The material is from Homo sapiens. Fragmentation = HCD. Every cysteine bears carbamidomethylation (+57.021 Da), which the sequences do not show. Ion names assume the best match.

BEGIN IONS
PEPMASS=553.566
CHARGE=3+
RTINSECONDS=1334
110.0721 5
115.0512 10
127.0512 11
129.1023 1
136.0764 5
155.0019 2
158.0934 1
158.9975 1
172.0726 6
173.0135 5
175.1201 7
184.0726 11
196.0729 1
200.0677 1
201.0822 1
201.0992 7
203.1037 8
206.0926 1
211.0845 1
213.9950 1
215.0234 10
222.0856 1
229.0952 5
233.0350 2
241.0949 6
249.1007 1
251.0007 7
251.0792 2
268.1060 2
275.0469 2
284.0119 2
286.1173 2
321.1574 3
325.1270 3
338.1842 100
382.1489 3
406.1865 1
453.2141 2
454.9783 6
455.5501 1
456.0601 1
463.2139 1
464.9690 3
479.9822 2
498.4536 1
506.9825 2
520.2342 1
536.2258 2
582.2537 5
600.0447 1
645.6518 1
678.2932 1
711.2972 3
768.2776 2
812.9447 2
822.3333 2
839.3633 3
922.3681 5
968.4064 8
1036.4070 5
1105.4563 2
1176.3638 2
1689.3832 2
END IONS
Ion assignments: 110.0721 imm H | 115.0512 b2 | 136.0764 imm Y | 158.0934 y1-NH3 | 172.0726 b3 | 175.1201 y1 | 201.0992 a4 | 211.0845 b4-H2O | 229.0952 b4 | 268.1060 b5-H2O | 286.1173 b5 | 321.1574 y2-NH3 | 325.1270 b6-H2O | 338.1842 y2 | 382.1489 b7-H2O | 453.2141 y3 | 536.2258 b9-H2O | 582.2537 y4 | 678.2932 y12-H2O²⁺ | 711.2972 y5 | 822.3333 y6-NH3 | 839.3633 y6 | 968.4064 y7 | 1105.4563 y8
Candidate: GGGGGGGPGHEQEEDYR (confidence 0.99)
Molecular formula: C66H95N23O28
Monoisotopic mass: 1657.6717 Da
Intensity explained: 62%
Cleavages seen: 12 of 16
Protein match: E3 ubiquitin-protein ligase ARIH1 (ARIH1, Q9Y4X5)
Protein positions: 84-100
Species: Homo sapiens
Order taken from the database: G6-G9